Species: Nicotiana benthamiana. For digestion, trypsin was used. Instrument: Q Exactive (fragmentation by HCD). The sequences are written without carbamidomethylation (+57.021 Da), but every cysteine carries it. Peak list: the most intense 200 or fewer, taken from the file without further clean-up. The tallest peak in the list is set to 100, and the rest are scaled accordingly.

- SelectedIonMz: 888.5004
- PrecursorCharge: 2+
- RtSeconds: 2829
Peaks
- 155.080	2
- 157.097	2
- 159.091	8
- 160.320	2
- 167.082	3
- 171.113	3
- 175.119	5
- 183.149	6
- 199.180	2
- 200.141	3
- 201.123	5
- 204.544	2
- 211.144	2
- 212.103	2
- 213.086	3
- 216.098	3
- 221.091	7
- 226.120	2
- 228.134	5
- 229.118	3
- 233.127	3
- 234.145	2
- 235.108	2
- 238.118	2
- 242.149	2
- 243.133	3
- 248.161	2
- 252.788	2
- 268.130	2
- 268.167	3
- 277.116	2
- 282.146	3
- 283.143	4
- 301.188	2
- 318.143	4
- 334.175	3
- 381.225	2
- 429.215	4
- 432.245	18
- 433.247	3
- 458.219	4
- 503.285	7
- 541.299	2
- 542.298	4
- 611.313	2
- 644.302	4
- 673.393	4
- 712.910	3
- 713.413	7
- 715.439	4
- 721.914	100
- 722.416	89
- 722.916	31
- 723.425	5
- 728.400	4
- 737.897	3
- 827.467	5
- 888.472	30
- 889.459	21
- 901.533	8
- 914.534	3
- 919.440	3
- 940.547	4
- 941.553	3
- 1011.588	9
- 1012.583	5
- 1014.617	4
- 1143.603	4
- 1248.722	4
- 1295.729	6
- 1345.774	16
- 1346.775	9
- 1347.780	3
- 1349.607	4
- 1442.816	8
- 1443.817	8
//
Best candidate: YGLPPSFLSVVLAPSTK [firm]
Modifications: none | Molecular formula: C85H134N18O23 | Cleavages seen: 10 of 16 | Precursor neutral mass: 1774.986 Da
Ion assignments: 248.161: y2, 432.245: y4, 503.285: y5, 715.439: y7, 901.533: y9, 1014.617: y10, 1248.722: y12, 1345.774: y13, 673.393: y13++, 1442.816: y14, 721.914: y14++, 221.091: b2, 334.175: b3, 712.910: y14-H2O++, 713.413: y14-NH3++, 171.113: int(GL), 183.149: int(LP-CO), 201.123: int(LS), 211.144: int(LP), 235.108: int(SF), 268.167: int(GLP), 282.146: int(PPS), 429.215: int(PPSF), 542.298: int(PPSFL), 433.247: y4 M+1, 722.416: y14++ M+1, 722.916: y14++ M+2, 1346.775: y13 M+1, 1347.780: y13 M+2, 1443.817: y14 M+1